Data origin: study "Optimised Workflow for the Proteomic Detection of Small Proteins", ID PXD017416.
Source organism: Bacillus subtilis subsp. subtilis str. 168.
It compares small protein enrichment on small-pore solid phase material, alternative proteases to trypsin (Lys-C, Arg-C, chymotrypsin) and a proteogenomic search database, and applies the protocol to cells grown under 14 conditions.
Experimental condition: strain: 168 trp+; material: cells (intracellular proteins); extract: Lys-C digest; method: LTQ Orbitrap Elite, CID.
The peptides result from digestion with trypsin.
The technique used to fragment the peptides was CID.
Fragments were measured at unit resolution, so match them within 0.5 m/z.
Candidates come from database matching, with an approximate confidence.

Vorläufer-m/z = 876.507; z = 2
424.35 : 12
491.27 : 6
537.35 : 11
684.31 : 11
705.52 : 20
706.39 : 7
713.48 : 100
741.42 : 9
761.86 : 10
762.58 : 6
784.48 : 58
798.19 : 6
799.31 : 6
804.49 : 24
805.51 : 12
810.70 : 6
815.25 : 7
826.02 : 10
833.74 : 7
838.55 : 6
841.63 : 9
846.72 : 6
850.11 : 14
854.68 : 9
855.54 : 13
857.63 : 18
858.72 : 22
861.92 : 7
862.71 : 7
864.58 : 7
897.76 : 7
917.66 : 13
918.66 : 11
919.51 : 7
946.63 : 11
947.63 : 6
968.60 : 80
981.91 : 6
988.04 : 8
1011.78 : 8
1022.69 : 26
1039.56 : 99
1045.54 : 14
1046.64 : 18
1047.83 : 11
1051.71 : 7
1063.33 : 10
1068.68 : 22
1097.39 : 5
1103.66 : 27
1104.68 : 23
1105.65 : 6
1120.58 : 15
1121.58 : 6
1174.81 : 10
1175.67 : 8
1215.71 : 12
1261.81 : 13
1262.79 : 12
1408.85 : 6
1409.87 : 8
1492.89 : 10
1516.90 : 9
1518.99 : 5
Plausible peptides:
- (+26)-GGLAVLFGNLAPDGAIIK	40%
Observed mass: 1750.999 Da
What each peak is:
y7: 713.48
b11: 1039.56
b10: 968.60
y8: 784.48
b11-NH3: 1022.69
y11: 1068.68
y14-H2O^2+: 705.52
b9: 855.54
y12: 1215.71
b5: 424.35
b7: 684.31
b6: 537.35
b16: 1492.89
y17-H2O^2+: 826.02
b8: 741.42
y14-H2O: 1409.87
y11-NH3: 1051.71
b9-NH3: 838.55